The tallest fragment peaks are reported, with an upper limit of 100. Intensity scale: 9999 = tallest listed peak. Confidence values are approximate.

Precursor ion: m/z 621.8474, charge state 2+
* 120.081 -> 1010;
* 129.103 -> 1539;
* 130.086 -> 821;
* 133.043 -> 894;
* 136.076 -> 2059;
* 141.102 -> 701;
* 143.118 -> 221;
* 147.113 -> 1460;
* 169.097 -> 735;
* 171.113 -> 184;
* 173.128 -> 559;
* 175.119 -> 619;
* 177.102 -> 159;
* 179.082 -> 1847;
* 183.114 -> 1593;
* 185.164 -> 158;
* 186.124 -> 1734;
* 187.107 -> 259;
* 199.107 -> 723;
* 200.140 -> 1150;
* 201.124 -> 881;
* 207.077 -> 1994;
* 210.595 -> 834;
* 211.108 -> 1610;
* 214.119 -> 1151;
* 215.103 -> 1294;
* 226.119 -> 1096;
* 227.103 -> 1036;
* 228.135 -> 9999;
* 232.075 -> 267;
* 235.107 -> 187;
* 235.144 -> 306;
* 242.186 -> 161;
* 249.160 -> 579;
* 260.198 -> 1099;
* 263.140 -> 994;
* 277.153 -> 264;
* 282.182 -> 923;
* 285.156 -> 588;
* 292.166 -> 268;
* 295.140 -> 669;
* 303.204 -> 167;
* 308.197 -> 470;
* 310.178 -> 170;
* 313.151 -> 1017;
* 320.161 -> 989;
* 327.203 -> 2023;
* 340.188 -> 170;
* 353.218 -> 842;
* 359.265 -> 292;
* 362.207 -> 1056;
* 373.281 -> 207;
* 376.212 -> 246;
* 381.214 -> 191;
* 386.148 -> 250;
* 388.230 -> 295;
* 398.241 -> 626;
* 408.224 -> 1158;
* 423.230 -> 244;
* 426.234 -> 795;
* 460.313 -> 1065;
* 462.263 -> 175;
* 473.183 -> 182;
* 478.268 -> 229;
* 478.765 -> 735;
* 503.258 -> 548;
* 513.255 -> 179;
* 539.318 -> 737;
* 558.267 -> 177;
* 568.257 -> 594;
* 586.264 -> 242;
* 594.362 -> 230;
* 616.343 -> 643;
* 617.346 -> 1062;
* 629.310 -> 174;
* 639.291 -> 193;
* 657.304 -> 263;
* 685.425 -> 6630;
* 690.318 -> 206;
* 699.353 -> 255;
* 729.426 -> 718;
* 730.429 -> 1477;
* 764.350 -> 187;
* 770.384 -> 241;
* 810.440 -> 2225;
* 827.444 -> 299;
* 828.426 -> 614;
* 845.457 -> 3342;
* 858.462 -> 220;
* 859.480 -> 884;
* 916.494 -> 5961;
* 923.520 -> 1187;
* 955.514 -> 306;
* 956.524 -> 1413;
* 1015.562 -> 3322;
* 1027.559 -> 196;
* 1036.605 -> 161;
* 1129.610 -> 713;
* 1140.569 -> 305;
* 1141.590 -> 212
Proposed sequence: INVAC[Carbamidomethyl]PQSLLK
Certainty: secure, 99%
Chemical formula: C54H95N15O16S
Calculated mass: 1241.6802 Da
Error: +0.0 ppm
Cleavages seen: 9 of 10
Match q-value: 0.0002
From protein: cysteine-S-conjugate beta-lyase (CD630_26960, Q183D0)
Species: Clostridioides difficile
Neutral mass: 1241.680 Da
Annotation: 228.135 (b2) | 685.425 (y6) | 916.494 (y8) | 845.457 (y7) | 1015.562 (y9) | 327.203 (b3) | 186.124 (internal-NV-CO) | 211.108 (b2-NH3) | 183.114 (internal-SL-H2O) | 129.103 (y1-H2O) | 147.113 (y1) | 214.119 (internal-NV) | 200.140 (a2) | 260.198 (y2) | 226.119 (internal-PQ) | 460.313 (y4) | 313.151 (internal-PQS) | 133.043 (imm C(cam)) | 201.124 (internal-SL) | 130.086 (y1-NH3) | 426.234 (internal-PQSL) | 539.318 (internal-PQSLL) | 1129.610 (y10) | 295.140 (internal-PQS-H2O) | 398.241 (b4) | 828.426 (y7-NH3) | 285.156 (internal-NVA) | 173.128 (internal-SL-CO) | 827.444 (y7-H2O) | 232.075 (internal-AC[Carbamidomethyl]) | 386.148 (internal-C[Carbamidomethyl]PQ) | 423.230 (y7 2+) | 143.118 (internal-VA-CO) | 373.281 (y3) | 381.214 (b4-NH3) | 171.113 (internal-VA) | 473.183 (internal-C[Carbamidomethyl]PQS) | 558.267 (b5) | 310.178 (b3-NH3) | 242.186 (y2-H2O)
Likely also present: VDAPEILDNVR [z=2] - 175.119 (y1) | 215.103 (b2) | 388.230 (y3) | 503.258 (y4) | 616.343 (y5) | 729.426 (y6) | 1141.590 (y10)

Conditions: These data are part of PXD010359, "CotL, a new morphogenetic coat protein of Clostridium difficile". The material is from Clostridioides difficile 630. Conditions of this sample: strain: 630; material: spores; extract: total spore proteins, urea 8 M. Proteins were digested with trypsin. Instrument: Q Exactive HF, HCD.